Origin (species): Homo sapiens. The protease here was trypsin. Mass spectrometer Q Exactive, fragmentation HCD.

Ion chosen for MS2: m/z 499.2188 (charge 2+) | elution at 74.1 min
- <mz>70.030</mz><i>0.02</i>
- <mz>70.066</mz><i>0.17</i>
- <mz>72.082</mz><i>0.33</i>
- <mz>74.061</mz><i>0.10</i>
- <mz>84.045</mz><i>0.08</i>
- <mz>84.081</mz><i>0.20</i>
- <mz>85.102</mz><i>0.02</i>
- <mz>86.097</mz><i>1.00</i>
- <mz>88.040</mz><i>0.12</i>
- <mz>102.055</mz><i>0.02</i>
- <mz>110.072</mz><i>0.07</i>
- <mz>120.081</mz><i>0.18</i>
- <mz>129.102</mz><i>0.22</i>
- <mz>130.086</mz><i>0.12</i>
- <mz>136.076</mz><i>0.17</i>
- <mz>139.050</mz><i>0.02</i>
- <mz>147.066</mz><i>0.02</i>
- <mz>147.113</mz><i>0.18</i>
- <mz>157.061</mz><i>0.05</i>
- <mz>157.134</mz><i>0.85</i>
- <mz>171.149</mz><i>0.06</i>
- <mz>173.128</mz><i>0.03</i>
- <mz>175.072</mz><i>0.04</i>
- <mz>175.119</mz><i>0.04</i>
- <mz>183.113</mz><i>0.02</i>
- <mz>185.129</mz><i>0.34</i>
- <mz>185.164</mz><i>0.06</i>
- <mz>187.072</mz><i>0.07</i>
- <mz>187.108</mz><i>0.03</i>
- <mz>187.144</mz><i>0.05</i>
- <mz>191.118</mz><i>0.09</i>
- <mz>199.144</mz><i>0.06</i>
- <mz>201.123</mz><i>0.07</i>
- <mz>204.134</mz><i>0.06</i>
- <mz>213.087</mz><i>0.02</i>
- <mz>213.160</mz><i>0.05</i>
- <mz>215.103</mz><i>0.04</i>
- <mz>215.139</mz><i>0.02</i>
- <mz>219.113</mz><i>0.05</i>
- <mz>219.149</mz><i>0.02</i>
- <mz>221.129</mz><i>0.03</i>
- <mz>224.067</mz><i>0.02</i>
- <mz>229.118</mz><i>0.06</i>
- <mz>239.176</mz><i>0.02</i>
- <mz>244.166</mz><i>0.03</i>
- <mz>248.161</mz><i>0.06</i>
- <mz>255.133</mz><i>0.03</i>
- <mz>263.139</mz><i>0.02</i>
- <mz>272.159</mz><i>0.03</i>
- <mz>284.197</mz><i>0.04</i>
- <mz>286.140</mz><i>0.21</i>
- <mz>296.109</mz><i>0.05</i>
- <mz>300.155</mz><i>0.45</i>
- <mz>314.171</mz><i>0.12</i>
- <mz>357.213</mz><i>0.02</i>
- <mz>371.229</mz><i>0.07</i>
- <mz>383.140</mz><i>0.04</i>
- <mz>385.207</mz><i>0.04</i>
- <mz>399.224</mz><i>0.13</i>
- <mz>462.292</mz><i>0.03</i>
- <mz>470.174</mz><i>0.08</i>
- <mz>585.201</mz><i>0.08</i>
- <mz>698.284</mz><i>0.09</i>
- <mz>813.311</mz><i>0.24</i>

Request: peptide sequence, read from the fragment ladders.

Precursor: m/z 499.2188; charge: 2+; neutral mass: 996.423 Da.

Reading the y ions from the C-terminus, with water plus a proton (19.018) as the start:
y1 147.113: +128.095 = K
y2 296.109: +148.996 = C(+45.99)
y3 383.140: +87.031 = S
y4 470.174: +87.034 = S
y5 585.201: +115.027 = D
y6 698.284: +113.083 = L/I
y7 813.311: +115.027 = D
Between the last y ion and the whole peptide (MH+): 184.12 = maybe A + L/I; order not shown

Reading from the N-terminal end, the b series starts at a proton (1.007):
b2 185.129: +184.122 = maybe A + L/I; order not shown
b3 300.155: +115.026 = D

Putting the steps together: <184.122>DLDSSC(mmts)K. This is not a full sequence. Mass does not tell L from I, so L stands for either.

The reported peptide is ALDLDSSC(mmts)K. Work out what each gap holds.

184.122: AL, 184.121 by calculation
The whole peptide comes to 996.426 Da, against 996.423 measured.

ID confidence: 99%
Marked peaks: 84.081 is immonium K-NH3; 86.097 is immonium L/I; 88.040 is immonium D; 129.102 is y1-H2O; 130.086 is y1-NH3; 147.113 is y1; 157.061 is SS-H2O internal; 157.134 is a2; 175.072 is SS internal; 185.129 is b2; 201.123 is LD-CO internal; 229.118 is LD internal; 272.159 is a3; 296.109 is y2; 300.155 is b3; 383.140 is y3; 470.174 is y4; 585.201 is y5; 698.284 is y6; 813.311 is y7